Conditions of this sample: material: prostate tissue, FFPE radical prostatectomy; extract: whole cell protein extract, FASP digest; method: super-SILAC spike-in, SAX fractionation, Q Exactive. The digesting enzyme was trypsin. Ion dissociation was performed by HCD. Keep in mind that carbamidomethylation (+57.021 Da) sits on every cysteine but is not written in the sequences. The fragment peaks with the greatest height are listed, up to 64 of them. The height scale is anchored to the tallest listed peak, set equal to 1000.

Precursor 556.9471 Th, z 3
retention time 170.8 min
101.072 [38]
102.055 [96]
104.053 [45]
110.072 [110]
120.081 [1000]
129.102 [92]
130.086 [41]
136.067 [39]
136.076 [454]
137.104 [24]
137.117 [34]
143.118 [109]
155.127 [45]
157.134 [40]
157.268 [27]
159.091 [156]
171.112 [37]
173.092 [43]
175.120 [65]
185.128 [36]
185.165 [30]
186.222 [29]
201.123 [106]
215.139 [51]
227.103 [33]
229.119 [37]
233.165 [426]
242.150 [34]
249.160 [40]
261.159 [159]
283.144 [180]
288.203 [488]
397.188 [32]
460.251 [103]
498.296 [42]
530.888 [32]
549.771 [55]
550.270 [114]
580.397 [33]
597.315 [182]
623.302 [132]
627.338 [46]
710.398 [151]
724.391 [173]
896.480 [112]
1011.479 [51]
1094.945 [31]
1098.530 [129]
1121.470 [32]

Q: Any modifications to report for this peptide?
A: Yes, it carries deamidation on N6.

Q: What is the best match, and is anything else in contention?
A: FLYFSN[Deamidated]WLHGDLR
Estimated confidence: 0.99

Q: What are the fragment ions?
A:
* 110.072 = imm(H)
* 120.081 = imm(F)
* 136.076 = imm(Y)
* 159.091 = imm(W)
* 175.120 = y1
* 201.123 = int. DL-CO
* 229.119 = int. DL
* 233.165 = a2
* 261.159 = b2
* 288.203 = y2
* 460.251 = y4
* 549.771 = y9^2
* 597.315 = y5
* 623.302 = y10^2
* 710.398 = y6
* 896.480 = y7
* 1098.530 = y9

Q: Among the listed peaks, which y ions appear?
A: y1, y2, y4, y5, y6, y7, y9 and y10.